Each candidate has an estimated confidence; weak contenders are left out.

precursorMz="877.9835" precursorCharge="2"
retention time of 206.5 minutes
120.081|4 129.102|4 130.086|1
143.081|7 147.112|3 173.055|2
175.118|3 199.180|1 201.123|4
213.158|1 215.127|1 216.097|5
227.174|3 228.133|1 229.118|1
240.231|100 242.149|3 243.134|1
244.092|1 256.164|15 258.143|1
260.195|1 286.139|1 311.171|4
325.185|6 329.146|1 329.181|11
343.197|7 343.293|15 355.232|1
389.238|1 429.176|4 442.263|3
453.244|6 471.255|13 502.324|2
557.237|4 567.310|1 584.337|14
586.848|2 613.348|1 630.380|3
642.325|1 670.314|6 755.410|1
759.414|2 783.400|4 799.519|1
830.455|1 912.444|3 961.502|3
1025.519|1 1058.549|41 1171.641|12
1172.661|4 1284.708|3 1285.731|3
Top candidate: [Carbamyl]-VLSQLLPMAEQLLEK
Match confidence: near certain, 99%
Alternatives: nothing close
Mods: carbamylation on the N-terminus
Formula: C78H135N19O24S
Backbone bonds with an ion: 13 of 14
From protein: HEAT repeat-containing protein 1 (HEATR1, Q9H583)
Taxon: Homo sapiens
Observed mass: 1753.952 Da
Residues whose order the peaks leave open: L13-E14
Ions assigned:
129.102 y1-H2O
130.086 y1-NH3
143.081 b1
147.112 y1
199.180 int(LL-CO)
201.123 int(LS)
216.097 int(SQ)
227.174 int(LL)
242.149 int(QL)
243.134 int(LE)
256.164 b2
258.143 y2-H2O
311.171 int(LSQ-H2O)
325.185 b3-H2O
329.146 int(AEQ)
329.181 int(LSQ)
343.197 b3
355.232 int(QLL)
389.238 y3
429.176 int(PMAE)
442.263 int(LSQL)
453.244 b4-H2O
471.255 b4
502.324 y4
557.237 int(PMAEQ)
567.310 b5-NH3
584.337 b5
613.348 y5-NH3
630.380 y5
759.414 y6
830.455 y7
961.502 y8
1058.549 y9
1171.641 y10
1284.708 y11

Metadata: Sample organism: Homo sapiens. The sample: run type: fraction series; strain: HEK293; material: cells; dose: 1 mg peptide; fraction: 01. Ion dissociation was performed by HCD.